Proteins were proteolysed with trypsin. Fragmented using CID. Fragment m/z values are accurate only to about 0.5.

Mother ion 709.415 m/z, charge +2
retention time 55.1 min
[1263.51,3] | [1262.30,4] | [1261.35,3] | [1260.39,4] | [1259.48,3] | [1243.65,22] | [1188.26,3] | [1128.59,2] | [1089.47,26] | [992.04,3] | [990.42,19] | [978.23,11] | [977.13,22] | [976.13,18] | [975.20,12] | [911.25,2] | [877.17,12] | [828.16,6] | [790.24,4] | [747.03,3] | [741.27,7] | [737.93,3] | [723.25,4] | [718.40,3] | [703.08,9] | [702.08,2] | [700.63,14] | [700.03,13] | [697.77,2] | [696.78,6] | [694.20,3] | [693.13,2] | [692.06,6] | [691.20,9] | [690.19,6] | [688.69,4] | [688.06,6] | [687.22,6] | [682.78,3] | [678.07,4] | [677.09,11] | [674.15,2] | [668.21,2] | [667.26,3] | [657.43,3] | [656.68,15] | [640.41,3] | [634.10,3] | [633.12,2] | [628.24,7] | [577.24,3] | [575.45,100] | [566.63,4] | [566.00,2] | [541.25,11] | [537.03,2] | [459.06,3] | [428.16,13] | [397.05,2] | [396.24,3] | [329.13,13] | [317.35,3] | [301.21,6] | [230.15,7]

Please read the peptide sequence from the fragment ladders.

In neutral form, the 2+ precursor at m/z 709.415 has a mass of 1416.815 Da.

Take water plus a proton (19.018) as the start and read the y series from the C-terminus:
y? 677.09: +658.07 = an unresolved gap
y? 790.24: +113.15 = L/I
y? 877.17: +86.93 = S
y? 990.42: +113.25 = L/I
y? 1089.47: +99.05 = V
Interval from the last y ion to the full peptide (MH+): 328.35 = V with the terminal +229.16

b ions, from the N-terminus, starting at a proton (1.007):
b1 329.13: +328.12 = V with the terminal +229.16
b2 428.16: +99.03 = V
b3 541.25: +113.09 = L/I
b4 628.24: +86.99 = S
b5 741.27: +113.03 = L/I
b? 1128.59: +387.32 = an unresolved gap
b? 1243.65: +115.06 = D
Gap between the last b ion and the whole peptide (MH+, less water): 156.16 = R

Result: (tmt)-VVLSL<387.32>DR, incomplete where a mass is shown. Mass does not tell L from I, so L stands for either.

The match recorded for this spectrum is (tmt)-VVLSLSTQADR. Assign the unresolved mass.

387.32 Da is STQA, whose residues add up to 387.175.
Its calculated mass is 1416.814 Da, and the precursor gives 1416.815.

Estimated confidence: 99%
Labelled peaks:
  301.21 a1
  329.13 b1
  428.16 b2
  541.25 b3
  628.24 b4
  677.09 y6
  678.07 y6 M+1
  700.03 precursor-H2O++
  741.27 b5
  790.24 y7
  877.17 y8
  990.42 y9
  1089.47 y10
  1128.59 b9
  1243.65 b10